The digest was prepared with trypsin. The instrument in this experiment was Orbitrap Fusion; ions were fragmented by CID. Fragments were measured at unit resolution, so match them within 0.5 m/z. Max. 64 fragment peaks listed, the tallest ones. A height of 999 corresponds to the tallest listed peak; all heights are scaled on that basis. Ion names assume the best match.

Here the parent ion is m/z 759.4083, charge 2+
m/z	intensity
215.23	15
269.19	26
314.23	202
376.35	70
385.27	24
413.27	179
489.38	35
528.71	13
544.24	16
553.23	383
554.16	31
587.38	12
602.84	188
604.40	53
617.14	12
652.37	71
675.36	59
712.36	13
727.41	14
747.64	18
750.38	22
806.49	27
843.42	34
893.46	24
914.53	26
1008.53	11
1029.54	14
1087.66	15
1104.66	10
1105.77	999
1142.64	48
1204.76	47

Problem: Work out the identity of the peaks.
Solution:
y1 +K[TMT6plex]: 376.35
y2 +L: 489.38
y3 +D: 604.40
y4 +A: 675.36
y5 +M: 806.49
y6 +S: 893.46
y8 +PD: 1105.77
y8^2: 553.23
y9 +V: 1204.76
y9^2: 602.84
y10^2 +V: 652.37
b3 +DVV: 314.23
b4 +V: 413.27
b7 +PDS: 712.36
b8 +M: 843.42
b9 +A: 914.53
b10 +D: 1029.54
b11 +L: 1142.64
y3-NH3: 587.38
a4: 385.27
parent-H2O^2: 750.38

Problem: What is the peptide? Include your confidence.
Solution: {"DVVVPDSMADLK[TMT6plex]": 0.99}

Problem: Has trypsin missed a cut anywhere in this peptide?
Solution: None were missed.